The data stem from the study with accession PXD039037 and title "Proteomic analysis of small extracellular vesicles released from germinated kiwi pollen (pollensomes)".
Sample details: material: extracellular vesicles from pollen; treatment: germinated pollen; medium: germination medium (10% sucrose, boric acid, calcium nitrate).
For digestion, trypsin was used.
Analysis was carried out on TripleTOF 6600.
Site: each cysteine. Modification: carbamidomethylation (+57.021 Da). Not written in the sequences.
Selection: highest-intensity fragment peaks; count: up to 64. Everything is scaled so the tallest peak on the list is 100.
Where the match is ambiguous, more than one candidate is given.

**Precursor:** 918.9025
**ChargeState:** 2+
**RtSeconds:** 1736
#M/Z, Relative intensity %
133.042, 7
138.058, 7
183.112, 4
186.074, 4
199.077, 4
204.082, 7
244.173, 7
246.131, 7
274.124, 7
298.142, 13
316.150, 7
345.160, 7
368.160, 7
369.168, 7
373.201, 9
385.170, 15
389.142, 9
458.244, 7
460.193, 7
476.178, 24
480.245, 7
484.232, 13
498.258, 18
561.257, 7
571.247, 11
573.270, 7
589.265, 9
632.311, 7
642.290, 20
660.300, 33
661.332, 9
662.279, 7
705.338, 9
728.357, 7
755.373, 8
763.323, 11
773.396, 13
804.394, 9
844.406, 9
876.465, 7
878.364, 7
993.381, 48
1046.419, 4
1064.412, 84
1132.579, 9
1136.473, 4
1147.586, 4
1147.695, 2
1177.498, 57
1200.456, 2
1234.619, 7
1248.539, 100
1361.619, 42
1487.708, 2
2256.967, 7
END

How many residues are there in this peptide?
The peptide is 16 residues long.

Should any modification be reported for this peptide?
Modifications to report: none.

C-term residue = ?
Lysine (K)

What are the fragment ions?
1248.539 is y11; 1064.412 is y9; 1177.498 is y10; 993.381 is y8; 1361.619 is y12; 660.300 is b6; 476.178 is b4; 642.290 is b6-H2O; 298.142 is b3-H2O; 484.232 is y4-H2O; 773.396 is b7; 763.323 is y6; 571.247 is b5-H2O; 589.265 is b5; 373.201 is y3; 755.373 is b7-H2O; 133.042 is Imm-C(cam); 316.150 is b3; 345.160 is int. CIA; 458.244 is int. CIAL; 662.279 is y5; 878.364 is y7; 1046.419 is y9-H2O

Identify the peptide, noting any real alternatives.
DTVCIALADDTCEEPK, near certain, 99%

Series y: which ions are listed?
y3, y5, y6, y7, y8, y9, y10, y11 and y12.

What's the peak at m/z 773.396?
That's b7 at m/z 773.396, in other words the first 7 residues (DTVCIAL), charge 1+.